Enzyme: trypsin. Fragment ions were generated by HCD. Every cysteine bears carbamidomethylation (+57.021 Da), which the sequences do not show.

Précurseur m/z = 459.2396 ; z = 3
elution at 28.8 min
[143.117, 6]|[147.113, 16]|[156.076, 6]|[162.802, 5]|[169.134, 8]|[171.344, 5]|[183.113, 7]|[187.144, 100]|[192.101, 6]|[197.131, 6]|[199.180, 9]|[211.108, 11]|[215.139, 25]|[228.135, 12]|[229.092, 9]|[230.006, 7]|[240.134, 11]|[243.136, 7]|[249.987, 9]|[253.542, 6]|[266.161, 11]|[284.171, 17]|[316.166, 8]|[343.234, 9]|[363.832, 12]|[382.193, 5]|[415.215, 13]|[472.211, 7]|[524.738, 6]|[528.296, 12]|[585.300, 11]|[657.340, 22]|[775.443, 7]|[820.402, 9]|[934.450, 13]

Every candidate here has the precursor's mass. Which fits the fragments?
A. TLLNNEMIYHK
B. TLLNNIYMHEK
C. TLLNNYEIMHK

Answer: C

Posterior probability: 0.99
What each peak is:
y1 147.113
a2 187.144
b2-18 197.131
b2 215.139
int. LN 228.135
int. NN 229.092
int. EI 243.136
y2-18 266.161
y2 284.171
int. IMH 382.193
y3 415.215
y4 528.296
y5 657.340
y6 820.402
y7 934.450